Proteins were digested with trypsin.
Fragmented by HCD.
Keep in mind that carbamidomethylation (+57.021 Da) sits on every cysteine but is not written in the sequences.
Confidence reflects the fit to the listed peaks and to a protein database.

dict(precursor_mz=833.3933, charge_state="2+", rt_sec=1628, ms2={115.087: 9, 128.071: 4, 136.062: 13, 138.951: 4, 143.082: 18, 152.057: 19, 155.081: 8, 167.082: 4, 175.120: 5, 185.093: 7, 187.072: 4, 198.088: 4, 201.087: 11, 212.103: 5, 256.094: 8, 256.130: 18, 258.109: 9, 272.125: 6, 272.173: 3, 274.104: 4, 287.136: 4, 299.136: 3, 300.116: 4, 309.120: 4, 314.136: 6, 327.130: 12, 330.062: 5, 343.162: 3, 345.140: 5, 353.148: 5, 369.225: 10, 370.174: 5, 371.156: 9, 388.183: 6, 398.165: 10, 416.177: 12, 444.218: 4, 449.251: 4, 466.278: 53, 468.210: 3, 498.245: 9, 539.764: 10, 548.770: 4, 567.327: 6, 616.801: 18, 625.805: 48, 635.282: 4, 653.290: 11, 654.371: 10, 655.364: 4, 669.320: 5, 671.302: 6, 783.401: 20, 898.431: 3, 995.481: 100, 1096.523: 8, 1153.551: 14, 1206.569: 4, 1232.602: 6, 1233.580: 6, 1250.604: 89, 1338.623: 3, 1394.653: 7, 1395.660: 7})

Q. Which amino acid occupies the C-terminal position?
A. It is arginine (R).

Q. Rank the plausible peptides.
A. AAEGSPGTPDESTPPPR (0.99)

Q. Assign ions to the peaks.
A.
| m/z | ion |
|---|---|
| 115.087 | a2 |
| 143.082 | b2 |
| 155.081 | internal PG |
| 167.082 | internal SP-H2O |
| 175.120 | y1 |
| 185.093 | internal SP |
| 187.072 | internal EG |
| 201.087 | internal AE |
| 256.094 | internal EGS-H2O |
| 256.130 | internal PGT |
| 258.109 | internal AEG |
| 272.125 | b3 |
| 272.173 | y2 |
| 274.104 | internal EGS |
| 299.136 | internal GSPG |
| 314.136 | internal TPD |
| 343.162 | internal SPGT |
| 345.140 | internal AEGS |
| 369.225 | y3 |
| 371.156 | internal EGSP |
| 388.183 | a5 |
| 398.165 | b5-H2O |
| 416.177 | b5 |
| 449.251 | y4-NH3 |
| 466.278 | y4 |
| 468.210 | internal PGTPD |
| 498.245 | y9++ |
| 539.764 | y10-H2O++ |
| 548.770 | y10++ |
| 567.327 | y5 |
| 616.801 | y12-H2O++ |
| 625.805 | y12++ |
| 653.290 | b8-H2O |
| 669.320 | y13++ |
| 671.302 | b8 |
| 783.401 | y7 |
| 898.431 | y8 |
| 995.481 | y9 |
| 1096.523 | y10 |
| 1153.551 | y11 |
| 1232.602 | y12-H2O |
| 1233.580 | y12-NH3 |
| 1250.604 | y12 |
| 1394.653 | y14 |
| 1395.660 | y14 13C |

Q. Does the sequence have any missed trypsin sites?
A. Missed sites: 0.

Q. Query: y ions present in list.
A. y1, y2, y3, y4, y5, y7, y8, y9, y10, y11, y12, y13 and y14.